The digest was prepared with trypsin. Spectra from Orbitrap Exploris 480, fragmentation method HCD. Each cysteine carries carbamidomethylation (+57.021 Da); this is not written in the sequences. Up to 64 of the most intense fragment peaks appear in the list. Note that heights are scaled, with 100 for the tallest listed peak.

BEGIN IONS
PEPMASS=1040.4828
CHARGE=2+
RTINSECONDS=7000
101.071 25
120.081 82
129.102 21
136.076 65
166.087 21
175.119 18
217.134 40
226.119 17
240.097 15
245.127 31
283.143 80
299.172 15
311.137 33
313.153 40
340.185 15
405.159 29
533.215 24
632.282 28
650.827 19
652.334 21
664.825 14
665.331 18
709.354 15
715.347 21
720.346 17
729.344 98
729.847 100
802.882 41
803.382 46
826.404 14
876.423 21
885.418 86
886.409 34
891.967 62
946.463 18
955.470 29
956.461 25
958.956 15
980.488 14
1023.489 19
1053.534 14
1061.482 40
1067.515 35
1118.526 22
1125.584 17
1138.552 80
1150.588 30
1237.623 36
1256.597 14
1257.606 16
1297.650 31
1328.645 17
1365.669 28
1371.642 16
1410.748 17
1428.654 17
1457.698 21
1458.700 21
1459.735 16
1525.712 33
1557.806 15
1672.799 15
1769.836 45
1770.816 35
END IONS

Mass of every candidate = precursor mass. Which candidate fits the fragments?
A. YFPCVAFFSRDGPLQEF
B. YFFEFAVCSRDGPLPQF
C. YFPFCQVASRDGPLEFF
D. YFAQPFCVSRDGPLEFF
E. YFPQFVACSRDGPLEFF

Selected: C, YFPFCQVASRDGPLEFF.

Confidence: high
Annotated peaks: 101.071 immonium Q; 120.081 immonium F; 136.076 immonium Y; 166.087 y1; 217.134 internal FP-CO; 245.127 internal FP; 283.143 a2; 299.172 internal QVA; 311.137 b2; 313.153 y2; 340.185 internal PLE; 405.159 internal PFC; 533.215 internal PFCQ; 652.334 y5; 709.354 y6; 876.423 y15-H2O++; 885.418 y15++; 958.956 y16++; 980.488 y8; 1067.515 y9; 1138.552 y10; 1237.623 y11; 1256.597 b10; 1257.606 b10 isotope; 1365.669 y12; 1371.642 b11; 1428.654 b12; 1525.712 b13; 1672.799 y14; 1769.836 y15